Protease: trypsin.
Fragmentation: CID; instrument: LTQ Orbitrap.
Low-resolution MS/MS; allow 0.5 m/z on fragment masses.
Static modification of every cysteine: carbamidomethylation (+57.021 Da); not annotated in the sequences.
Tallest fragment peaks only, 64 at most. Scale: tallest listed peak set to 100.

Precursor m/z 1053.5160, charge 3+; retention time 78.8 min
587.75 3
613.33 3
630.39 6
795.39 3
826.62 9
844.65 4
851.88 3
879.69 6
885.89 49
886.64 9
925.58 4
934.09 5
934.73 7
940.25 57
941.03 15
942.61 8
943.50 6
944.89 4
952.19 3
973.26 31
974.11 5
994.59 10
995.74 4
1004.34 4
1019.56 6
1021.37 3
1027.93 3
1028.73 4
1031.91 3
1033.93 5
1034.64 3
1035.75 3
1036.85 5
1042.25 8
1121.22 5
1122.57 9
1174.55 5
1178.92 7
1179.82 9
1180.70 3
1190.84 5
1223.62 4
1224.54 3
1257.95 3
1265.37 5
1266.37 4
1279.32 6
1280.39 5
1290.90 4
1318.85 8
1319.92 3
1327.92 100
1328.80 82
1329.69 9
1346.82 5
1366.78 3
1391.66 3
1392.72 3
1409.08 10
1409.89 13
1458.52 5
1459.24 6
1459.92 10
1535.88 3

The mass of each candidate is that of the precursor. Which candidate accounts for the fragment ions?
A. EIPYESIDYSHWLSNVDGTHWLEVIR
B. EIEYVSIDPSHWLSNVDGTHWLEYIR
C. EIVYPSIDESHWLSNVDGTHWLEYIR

The answer is EIVYPSIDESHWLSNVDGTHWLEYIR, option C. The counts of b and y ions that match are 6 for A, 9 for B and 14 for C.

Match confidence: 0.99
Annotation:
y13²⁺	795.39
b15²⁺	885.89
y23³⁺	940.25
y24³⁺	973.26
y9	1174.55
y21²⁺	1279.32
y22²⁺	1327.92
y23²⁺	1409.08